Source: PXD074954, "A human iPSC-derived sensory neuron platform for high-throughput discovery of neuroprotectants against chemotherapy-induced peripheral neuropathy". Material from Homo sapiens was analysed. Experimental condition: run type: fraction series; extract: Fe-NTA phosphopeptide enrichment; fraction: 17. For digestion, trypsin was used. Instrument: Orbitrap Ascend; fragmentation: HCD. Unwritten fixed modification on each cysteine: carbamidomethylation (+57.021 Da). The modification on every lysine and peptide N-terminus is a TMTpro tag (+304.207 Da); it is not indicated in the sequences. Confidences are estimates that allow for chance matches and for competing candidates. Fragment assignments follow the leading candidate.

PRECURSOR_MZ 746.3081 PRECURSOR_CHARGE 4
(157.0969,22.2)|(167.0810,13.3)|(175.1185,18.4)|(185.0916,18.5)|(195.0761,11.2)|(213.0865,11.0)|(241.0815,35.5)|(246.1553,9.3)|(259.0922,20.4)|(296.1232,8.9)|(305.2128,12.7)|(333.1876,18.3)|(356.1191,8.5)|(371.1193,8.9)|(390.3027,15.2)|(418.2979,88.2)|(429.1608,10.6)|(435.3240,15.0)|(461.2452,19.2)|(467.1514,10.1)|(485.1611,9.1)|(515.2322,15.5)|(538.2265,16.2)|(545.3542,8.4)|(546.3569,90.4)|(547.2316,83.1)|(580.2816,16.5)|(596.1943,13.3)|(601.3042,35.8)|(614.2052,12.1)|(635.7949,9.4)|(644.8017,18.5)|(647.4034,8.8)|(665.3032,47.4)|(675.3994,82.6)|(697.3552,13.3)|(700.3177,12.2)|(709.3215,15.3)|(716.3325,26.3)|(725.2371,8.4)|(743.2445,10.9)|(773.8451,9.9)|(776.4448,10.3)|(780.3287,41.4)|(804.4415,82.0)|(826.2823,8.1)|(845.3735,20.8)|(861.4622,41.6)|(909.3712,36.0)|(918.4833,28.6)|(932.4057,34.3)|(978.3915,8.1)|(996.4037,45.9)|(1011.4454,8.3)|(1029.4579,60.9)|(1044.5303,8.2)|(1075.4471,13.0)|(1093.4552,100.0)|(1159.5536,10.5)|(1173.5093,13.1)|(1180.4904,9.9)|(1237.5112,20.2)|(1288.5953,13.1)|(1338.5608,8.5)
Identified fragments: 175.12 = y_1 | 246.16 = y_2 | 333.19 = y_3 | 461.25 = y_4 | 665.30 = y_6 | 780.33 = y_7 | 909.37 = y_8 | 996.40 = y_9 | 1093.46 = y_10 | 547.23 = y_10++ | 1180.49 = y_11 | 1237.51 = y_12 | 1338.56 = y_13 | 418.30 = b_1 | 546.36 = b_2 | 675.40 = b_3 | 804.44 = b_4 | 861.46 = b_5 | 918.48 = b_6 | 601.30 = y_6-CH4SO | 716.33 = y_7-CH4SO | 845.37 = y_8-CH4SO | 932.41 = y_9-CH4SO | 978.39 = y_9-H2O | 1029.46 = y_10-CH4SO | 1075.45 = y_10-H2O | 515.23 = y_10-CH4SO++ | 538.23 = y_10-H2O++ | 1173.51 = y_12-CH4SO | 1044.53 = b_8-H3PO4 | 1159.55 = b_9-H3PO4 | 1288.60 = b_10-H3PO4 | 390.30 = a_1 | 647.40 = a_3 | 776.44 = a_4 | 157.10 = internal-SP-CO | 167.08 = internal-SP-H2O | 185.09 = internal-SP | 241.08 = internal-EE-H2O | 259.09 = internal-EE | 429.16 = internal-PSED | 305.21 = tag ion
Best match: LQEEGGGS(+79.97)DEEETGSPSEDGM(+15.99)QSAR - very strong, 99%
Modified residues: phosphorylation on S8 and oxidation on M21 | Chemical formula: C107[13C]7H182N31[15N]2O56PS | Calculated monoisotopic mass: 2981.2042 Da | Error: -0.3 ppm | Matched intensity: 84% | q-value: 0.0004 | From protein: Periodic tryptophan protein 1 homolog (PWP1, Q13610) | Location: 43-67